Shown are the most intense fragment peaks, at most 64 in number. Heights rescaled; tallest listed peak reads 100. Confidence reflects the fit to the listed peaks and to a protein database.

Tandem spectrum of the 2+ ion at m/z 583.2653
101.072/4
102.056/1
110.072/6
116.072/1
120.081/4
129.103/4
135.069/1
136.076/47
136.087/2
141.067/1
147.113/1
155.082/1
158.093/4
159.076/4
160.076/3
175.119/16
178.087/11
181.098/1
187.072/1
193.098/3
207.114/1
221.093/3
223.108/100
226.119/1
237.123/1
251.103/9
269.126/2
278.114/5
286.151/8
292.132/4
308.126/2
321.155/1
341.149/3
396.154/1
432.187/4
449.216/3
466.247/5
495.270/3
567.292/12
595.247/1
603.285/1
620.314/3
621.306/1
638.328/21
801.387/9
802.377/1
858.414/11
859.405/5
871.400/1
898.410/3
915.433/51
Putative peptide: SYGGYATYQR (confident)
Elemental formula: C52H72N14O17 | Precursor error: -3.4 ppm | Bonds covered: 7 of 9 | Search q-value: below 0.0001 | Protein: alcohol dehydrogenase (NADP(+)) (NCU08402, Q7SC51) | Location: 139-148 | Order not shown by the fragments: S1-Y2, Y8-Q9
Labelled peaks:
223.108	a2
915.433	y8
136.076	Imm-Y
638.328	y5
175.119	y1
567.292	y4
858.414	y7
251.103	b2
801.387	y6
286.151	y2-NH3
278.114	internal YGG
466.247	y3
101.072	Imm-Q
292.132	internal YQ
158.093	y1-NH3
449.216	y3-NH3
221.093	internal YG
620.314	y5-H2O
898.410	y8-NH3
193.098	internal YG-CO
308.126	b3
621.306	y5-NH3

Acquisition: The sample analysed here came from Neurospora crassa. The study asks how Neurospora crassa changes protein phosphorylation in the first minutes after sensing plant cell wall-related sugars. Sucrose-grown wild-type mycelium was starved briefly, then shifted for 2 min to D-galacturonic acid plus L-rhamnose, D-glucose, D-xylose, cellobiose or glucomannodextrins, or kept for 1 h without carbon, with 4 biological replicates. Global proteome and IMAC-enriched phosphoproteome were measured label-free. Experimental condition: strain: FGSC 2489; genotype: wild type; medium: Vogel's salts, pre-grown on 2% sucrose; treatment: D-xylose; dose: 2 mM; time: 2 minute. Peptides were generated by digestion with trypsin. What were the spectra measured on? Q Exactive.